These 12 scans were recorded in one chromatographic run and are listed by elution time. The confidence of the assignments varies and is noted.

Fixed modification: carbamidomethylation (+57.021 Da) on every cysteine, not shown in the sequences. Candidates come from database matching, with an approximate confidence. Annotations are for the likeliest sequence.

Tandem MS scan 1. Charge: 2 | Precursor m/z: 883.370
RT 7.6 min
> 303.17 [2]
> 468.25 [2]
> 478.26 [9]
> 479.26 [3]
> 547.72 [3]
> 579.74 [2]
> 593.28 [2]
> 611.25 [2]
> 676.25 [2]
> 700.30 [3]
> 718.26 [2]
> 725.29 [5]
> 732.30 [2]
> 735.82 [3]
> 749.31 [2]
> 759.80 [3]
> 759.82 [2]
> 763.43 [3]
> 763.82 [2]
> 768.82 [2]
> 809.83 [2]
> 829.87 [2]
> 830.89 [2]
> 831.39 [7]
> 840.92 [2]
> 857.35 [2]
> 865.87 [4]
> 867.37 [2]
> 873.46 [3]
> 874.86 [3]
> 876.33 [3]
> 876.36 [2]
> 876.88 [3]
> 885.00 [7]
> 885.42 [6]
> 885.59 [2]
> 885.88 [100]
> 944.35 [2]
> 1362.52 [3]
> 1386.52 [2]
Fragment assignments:
- 478.26: y4+
- 831.39: y7+ +THD
- 759.82: y13-NH3++
- 809.83: y14-H2O++
- 874.86: parent-NH3++
What it could be:
#1 ETNCQTNSTHDPYAK | 0.60

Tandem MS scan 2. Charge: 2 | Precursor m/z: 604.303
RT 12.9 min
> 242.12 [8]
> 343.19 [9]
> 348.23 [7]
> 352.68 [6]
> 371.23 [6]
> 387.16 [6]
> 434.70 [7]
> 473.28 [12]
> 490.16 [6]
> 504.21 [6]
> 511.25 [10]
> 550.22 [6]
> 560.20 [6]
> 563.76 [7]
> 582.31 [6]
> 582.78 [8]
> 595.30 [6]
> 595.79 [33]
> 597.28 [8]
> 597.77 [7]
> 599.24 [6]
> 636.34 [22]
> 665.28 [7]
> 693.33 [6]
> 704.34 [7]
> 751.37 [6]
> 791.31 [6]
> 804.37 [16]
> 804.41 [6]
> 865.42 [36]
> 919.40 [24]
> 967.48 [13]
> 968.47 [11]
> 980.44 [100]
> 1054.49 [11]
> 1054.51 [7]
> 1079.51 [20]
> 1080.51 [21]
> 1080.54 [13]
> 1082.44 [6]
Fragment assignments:
- 473.28: y4+
- 636.34: y5+ +Y
- 751.37: y6+ +D
- 865.42: y7+ +N
- 980.44: y8+ +D
- 1079.51: y9+ +V
- 343.19: b3+ +KVD
- 595.30: parent-H2O++
- 595.79: parent-NH3++
- 1080.51: y9+ M+1
What it could be:
#1 KVDNDYNALR | 0.99
Chemical formula: C51H82N16O18 | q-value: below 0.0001 | Taxon: Homo sapiens | Order taken from the database: N7-R10

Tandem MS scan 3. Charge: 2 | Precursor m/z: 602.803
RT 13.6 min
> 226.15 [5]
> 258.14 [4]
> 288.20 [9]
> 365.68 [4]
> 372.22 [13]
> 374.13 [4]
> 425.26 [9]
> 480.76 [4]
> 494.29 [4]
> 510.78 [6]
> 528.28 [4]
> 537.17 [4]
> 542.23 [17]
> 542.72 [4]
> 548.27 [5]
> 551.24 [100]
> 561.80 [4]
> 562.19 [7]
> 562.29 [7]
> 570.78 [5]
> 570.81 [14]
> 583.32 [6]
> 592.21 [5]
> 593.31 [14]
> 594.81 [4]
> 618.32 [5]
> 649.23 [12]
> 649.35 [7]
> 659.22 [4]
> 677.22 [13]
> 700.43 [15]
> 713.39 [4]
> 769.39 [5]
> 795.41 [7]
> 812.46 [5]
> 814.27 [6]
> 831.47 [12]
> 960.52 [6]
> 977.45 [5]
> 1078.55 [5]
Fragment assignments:
- 372.22: y3+ +PQK
- 700.43: y6+ +SIK
- 831.47: y7+ +M
- 960.52: y8+ +E
- 480.76: y8++
- 374.13: b3+ +M(ox)PE
- 592.21: b5+ +MS
- 258.14: y2-NH3+
- 769.39: b7-CH4SO+
- 570.81: parent-CH4SO++
What it could be:
#1 M(ox)PEMSIKPQK | 0.99
Chemical formula: C51H89N13O16S2 | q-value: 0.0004 | Taxon: Homo sapiens | Order taken from the database: M1-P2, I6-K7, P8-K10

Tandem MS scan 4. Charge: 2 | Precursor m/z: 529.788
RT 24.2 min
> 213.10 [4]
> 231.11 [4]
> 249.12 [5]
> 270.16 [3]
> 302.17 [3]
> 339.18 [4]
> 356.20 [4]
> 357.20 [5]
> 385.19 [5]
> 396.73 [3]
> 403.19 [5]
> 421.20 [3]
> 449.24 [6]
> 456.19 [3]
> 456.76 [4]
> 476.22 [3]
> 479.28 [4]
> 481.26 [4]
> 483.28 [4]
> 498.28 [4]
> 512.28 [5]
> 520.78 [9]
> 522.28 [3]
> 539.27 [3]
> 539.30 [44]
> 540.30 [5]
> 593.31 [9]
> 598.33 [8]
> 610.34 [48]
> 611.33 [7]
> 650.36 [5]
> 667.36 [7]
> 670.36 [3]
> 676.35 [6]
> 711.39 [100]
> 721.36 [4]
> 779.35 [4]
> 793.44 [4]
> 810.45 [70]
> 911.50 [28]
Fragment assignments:
- 539.30: y5+
- 270.16: y5++
- 610.34: y6+ +A
- 711.39: y7+ +T
- 356.20: y7++
- 810.45: y8+ +V
- 911.50: y9+ +T
- 249.12: b2+ +FT
- 449.24: b4+ +VT
- 522.28: y5-NH3+
- 593.31: y6-NH3+
- 793.44: y8-NH3+
- 396.73: y8-H2O++
- 231.11: b2-H2O+
- 520.78: parent-H2O++
What it could be:
#1 FTVTAGHLGR | 0.99
Chemical formula: C47H75N15O13 | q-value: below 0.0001 | Taxon: Homo sapiens | Order taken from the database: G6-R10

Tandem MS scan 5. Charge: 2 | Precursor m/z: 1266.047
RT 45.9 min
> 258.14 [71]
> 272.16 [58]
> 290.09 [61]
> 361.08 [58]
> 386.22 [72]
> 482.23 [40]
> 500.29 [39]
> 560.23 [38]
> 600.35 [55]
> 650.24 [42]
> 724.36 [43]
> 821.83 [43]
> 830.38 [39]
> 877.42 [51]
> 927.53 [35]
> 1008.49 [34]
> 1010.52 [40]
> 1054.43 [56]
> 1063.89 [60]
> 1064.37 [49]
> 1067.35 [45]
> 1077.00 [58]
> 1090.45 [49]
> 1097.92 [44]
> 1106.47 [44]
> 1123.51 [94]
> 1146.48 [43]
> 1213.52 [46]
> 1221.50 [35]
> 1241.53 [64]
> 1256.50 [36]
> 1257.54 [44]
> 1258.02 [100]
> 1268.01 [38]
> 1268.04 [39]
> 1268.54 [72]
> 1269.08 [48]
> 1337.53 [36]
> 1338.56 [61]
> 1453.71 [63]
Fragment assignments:
- 386.22: y3+ +NPR
- 600.35: y5+ +TL
- 1008.49: y9+
- 1123.51: y10+ +D
- 1337.53: b11+
- 877.42: y7-NH3+
- 1106.47: y10-NH3+
- 482.23: b4-H2O+
- 1090.45: b9-NH3+
- 1257.54: parent-NH3++
What it could be:
#1 QLEETNNDYETADGGYMTLNPR | 0.60

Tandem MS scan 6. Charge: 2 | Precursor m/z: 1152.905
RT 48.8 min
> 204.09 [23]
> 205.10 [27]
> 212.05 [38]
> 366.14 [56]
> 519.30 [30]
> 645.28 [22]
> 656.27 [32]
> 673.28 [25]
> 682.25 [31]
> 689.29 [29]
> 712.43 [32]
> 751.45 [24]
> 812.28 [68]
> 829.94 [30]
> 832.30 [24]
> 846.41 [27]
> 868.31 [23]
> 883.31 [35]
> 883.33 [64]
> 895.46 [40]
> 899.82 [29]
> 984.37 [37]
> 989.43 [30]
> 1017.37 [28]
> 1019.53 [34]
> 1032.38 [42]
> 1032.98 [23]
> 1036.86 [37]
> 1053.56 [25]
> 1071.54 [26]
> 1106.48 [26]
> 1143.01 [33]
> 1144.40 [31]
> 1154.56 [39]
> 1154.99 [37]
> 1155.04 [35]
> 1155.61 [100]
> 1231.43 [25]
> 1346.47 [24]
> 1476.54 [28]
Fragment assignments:
- 812.28: y6+
- 883.33: y7+ +A
- 984.37: y8+ +T
- 1036.86: y16++
- 832.30: b6+
- 1032.38: b8+ +EA
- 1144.40: parent-NH3++
What it could be:
#1 TMEFYCEACETAMCGECR | 0.90
Chemical formula: C90H137N25O34S6 | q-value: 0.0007 | Taxon: Homo sapiens | Order taken from the database: T1-M2, E3-C6, E7-A8, C9-E10, M13-R18

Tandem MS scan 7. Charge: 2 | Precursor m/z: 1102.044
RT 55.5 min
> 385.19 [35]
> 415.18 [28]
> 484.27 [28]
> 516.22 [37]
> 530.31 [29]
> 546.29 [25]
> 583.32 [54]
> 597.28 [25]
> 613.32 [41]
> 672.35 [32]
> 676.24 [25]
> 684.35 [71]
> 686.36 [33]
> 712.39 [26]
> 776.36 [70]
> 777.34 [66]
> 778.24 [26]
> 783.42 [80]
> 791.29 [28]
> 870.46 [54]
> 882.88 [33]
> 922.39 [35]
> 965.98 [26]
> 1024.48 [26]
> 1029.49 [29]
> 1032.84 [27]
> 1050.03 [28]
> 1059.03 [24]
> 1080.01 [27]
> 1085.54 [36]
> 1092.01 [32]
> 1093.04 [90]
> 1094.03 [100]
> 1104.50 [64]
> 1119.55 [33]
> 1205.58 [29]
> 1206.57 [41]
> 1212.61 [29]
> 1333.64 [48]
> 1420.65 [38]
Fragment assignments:
- 776.36: y6+
- 1205.58: y10+
- 1333.64: y11+ +Q
- 1420.65: y12+ +S
- 484.27: b5+
- 613.32: b6+ +E
- 684.35: b7+ +A
- 783.42: b8+ +V
- 870.46: b9+ +S
- 1085.54: b11+ +QS
- 1093.04: parent-H2O++
- 415.18: int DEAV
What it could be:
#1 ALALDEAVSQSTQITEFHDK | 0.90
Chemical formula: C95H151N25O35 | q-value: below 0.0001 | Taxon: Homo sapiens | Order taken from the database: A1-D5, T12-I14, T15-K20

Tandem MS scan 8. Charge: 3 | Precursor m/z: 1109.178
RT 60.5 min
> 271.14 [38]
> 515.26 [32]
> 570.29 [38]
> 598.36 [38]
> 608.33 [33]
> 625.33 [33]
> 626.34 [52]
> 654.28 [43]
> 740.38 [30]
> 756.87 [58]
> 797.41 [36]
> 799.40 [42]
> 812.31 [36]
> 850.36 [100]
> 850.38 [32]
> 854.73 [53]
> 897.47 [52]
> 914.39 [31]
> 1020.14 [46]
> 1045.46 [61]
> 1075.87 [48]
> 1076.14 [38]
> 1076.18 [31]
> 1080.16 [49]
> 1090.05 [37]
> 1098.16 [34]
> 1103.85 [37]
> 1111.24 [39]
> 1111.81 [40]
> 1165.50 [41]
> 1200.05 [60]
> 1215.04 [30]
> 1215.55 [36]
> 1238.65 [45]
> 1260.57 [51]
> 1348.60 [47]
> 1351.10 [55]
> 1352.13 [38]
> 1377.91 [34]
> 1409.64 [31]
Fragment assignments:
- 914.39: y15++
- 1165.50: y20++
- 1215.04: y21++ +V
- 271.14: b3+ +AQA
- 626.34: b6+ +LEI
- 897.47: b9+ +GDV
- 1238.65: b13+
- 608.33: b6-H2O+
- 598.36: a6+
What it could be:
#1 AQALEIGDVVAGNPYEPHPSEVDQEDDQFR | 0.60

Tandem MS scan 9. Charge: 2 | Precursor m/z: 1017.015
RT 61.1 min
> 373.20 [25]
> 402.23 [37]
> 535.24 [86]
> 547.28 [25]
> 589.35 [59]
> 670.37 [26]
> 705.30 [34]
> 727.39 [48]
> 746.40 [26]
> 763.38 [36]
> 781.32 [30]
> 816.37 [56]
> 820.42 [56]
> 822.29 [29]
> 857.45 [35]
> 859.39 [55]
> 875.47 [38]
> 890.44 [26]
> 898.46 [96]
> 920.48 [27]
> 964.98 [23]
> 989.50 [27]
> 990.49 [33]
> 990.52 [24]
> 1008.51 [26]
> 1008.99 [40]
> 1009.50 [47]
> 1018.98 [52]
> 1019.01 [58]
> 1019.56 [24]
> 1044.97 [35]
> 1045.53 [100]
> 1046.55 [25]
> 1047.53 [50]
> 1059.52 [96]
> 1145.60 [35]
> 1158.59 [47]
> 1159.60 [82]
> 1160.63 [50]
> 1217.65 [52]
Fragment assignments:
- 589.35: y5+
- 820.42: y7+ +CA
- 1047.53: y9+ +QV
- 1160.63: y10+ +I
- 1217.65: y11+ +G
- 816.37: b8+
What it could be:
#1 ANTDTAELGIQVCALTVEK | 0.90
Chemical formula: C85H145N23O32S | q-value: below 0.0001 | Taxon: Homo sapiens | Order taken from the database: A1-L8, Q11-V12, C13-A14, L15-K19

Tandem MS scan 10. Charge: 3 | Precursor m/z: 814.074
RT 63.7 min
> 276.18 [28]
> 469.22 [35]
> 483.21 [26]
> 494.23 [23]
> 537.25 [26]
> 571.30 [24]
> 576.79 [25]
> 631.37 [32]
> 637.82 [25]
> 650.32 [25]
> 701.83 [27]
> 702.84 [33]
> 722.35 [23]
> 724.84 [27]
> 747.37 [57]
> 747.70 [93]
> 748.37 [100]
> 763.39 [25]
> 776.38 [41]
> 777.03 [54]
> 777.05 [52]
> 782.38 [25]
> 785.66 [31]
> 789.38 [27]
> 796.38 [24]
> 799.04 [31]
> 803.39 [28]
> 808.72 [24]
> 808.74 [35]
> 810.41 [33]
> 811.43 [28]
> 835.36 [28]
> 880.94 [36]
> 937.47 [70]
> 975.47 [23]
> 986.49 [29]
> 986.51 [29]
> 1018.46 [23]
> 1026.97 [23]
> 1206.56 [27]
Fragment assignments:
- 631.37: y5+
- 571.30: y9++
- 701.83: y11++ +NF
- 986.49: y16++
- 747.37: y18+++ +HM
- 776.38: y19+++ +S
- 469.22: b4+
- 810.41: b7+ +VIE
- 576.79: b10++ +EVN
- 650.32: b11++ +F
- 747.70: y18+++ M+1
What it could be:
#1 ISHMVIEEVNFMQNHLEIEK | 0.90
Chemical formula: C107H170N28O33S2 | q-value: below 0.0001 | Taxon: Homo sapiens | Order taken from the database: H3-M4, V5-E7, E8-V9, M12-H15, L16-K20

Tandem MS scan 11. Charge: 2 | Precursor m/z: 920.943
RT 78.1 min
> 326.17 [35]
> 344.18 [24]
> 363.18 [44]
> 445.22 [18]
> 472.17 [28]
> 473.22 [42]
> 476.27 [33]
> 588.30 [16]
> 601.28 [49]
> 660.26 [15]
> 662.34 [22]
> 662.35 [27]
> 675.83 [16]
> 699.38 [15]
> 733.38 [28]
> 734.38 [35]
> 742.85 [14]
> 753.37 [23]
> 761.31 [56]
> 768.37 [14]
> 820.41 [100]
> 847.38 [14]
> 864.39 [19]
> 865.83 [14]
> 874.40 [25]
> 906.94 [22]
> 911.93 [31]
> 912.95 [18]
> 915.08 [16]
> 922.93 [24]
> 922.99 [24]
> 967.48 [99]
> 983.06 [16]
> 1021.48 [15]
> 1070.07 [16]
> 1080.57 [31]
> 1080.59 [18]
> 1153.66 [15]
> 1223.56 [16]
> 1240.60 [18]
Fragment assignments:
- 363.18: y3+ +SEK
- 476.27: y4+ +L
- 662.35: y5+ +W
- 733.38: y6+ +A
- 820.41: y7+ +S
- 967.48: y8+ +F
- 1080.57: y9+ +L
- 1240.60: y10+ +C
- 864.39: y14++
- 344.18: b3+ +LTE
- 473.22: b4+ +E
- 601.28: b5+ +Q
- 761.31: b6+ +C
- 874.40: b7+ +L
- 1021.48: b8+ +F
- 1223.56: y10-NH3+
- 675.83: y11-H2O++
- 326.17: b3-H2O+
- 911.93: parent-H2O++
What it could be:
#1 LTEEQCLFSAWLSEK | 0.99
Chemical formula: C82H125N19O27S | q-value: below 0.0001 | Taxon: Homo sapiens | Order taken from the database: T2-E3, S13-K15

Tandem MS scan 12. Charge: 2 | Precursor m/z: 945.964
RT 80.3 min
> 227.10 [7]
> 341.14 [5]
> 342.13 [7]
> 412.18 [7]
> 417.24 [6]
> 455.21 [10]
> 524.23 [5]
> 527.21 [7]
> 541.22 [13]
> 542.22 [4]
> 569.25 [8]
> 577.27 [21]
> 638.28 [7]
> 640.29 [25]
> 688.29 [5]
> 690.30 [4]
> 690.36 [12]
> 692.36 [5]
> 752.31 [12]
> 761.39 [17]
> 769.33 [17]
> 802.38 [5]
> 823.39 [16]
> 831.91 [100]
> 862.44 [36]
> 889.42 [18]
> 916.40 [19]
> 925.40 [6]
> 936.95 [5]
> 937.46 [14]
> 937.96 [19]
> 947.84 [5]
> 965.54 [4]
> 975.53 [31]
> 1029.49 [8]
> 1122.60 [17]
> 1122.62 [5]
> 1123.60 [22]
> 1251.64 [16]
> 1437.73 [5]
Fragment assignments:
- 417.24: y3+ +ELR
- 577.27: y4+ +C
- 690.36: y5+ +L
- 761.39: y6+ +A
- 862.44: y7+ +T
- 975.53: y8+ +L
- 1122.60: y9+ +F
- 1251.64: y10+ +E
- 831.91: y14++
- 889.42: y15++ +D
- 455.21: b4+
- 569.25: b5+ +N
- 640.29: b6+ +A
- 769.33: b7+ +E
- 916.40: b8+ +F
- 1029.49: b9+ +L
- 823.39: y14-NH3++
- 752.31: b7-NH3+
- 936.95: parent-H2O++
- 937.46: parent-NH3++
- 341.14: int PEN
- 412.18: int PENA
- 541.22: int PENAE
- 688.29: int PENAEF
- 937.96: parent-NH3++ M+1
- 1123.60: y9+ M+1
What it could be:
#1 IDPENAEFLTALCELR | 0.99
Chemical formula: C82H131N21O28S | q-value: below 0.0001 | Taxon: Homo sapiens | Order taken from the database: P3-E4, E14-R16

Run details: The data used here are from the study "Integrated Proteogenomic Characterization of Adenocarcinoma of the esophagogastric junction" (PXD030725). This one is from Homo sapiens. Tissue ground under liquid nitrogen, lysed, TCA precipitated, trypsin digested; phosphopeptides enriched by IMAC; nanoElute reversed-phase gradient, timsTOF Pro in PASEF mode. The protease here was trypsin.